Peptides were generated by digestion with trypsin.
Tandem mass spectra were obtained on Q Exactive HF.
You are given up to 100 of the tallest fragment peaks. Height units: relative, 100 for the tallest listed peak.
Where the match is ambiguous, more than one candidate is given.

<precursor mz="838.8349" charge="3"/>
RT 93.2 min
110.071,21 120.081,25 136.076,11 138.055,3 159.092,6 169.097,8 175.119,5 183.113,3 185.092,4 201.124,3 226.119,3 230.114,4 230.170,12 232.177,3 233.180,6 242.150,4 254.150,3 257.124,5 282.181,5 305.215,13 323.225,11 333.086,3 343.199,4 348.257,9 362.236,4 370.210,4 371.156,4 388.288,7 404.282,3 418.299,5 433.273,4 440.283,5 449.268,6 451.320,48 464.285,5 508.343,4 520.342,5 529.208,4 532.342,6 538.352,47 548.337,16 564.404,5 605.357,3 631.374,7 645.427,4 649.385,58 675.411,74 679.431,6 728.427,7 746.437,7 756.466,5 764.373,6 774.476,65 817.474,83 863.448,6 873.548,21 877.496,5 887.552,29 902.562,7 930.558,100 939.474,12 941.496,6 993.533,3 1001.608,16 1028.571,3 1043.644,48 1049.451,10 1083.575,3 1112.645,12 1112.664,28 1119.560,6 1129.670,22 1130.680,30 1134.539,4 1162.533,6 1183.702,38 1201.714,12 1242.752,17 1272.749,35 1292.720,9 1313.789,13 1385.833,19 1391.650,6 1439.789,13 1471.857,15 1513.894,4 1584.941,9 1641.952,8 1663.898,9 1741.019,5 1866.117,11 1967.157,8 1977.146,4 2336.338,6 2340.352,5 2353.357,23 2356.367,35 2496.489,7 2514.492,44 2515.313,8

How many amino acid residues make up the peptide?
19 amino acid residues.

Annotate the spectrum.
451.320 = y1 | 538.352 = y2 | 675.411 = y3 | 774.476 = y4 | 873.548 = y5 | 1001.608 = y6 | 1129.670 = y7 | 1242.752 = y8 | 1313.789 = y9 | 1471.857 = y11 | 1584.941 = y12 | 1866.117 = y15 | 1967.157 = y16 | 362.236 = b1 | 449.268 = b2 | 548.337 = b3 | 649.385 = b4 | 746.437 = b5 | 817.474 = b6 | 930.558 = b7 | 1043.644 = b8 | 1130.680 = b9 | 1201.714 = b10 | 1272.749 = b11 | 1385.833 = b12 | 1513.894 = b13 | 1641.952 = b14 | 1741.019 = b15 | 1977.146 = b17 | 756.466 = y4-H2O | 1112.645 = y7-NH3 | 631.374 = b4-H2O | 728.427 = b5-H2O | 1112.664 = b9-H2O | 1183.702 = b10-H2O | 520.342 = a3 | 902.562 = a7 | 2514.492 = parent | 169.097 = internal PA | 183.113 = internal VT-H2O | 201.124 = internal VT | 230.114 = internal SAA | 242.150 = internal LQ | 257.124 = internal QQ | 282.181 = internal PAI | 343.199 = internal ISAA | 370.210 = internal LQQ | 110.071 = immonium H | 305.215 = whole tag

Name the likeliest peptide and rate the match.
(+304.21)-GSVTPAIISAALQQVVHSK(+304.21) [0.99]

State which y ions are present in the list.
y1, y2, y3, y4, y5, y6, y7, y8, y9, y11, y12, y15 and y16.

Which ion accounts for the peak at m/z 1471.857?
For m/z 1471.857, the assignment is y11: the last 11 residues (SAALQQVVHSK), charge 1+.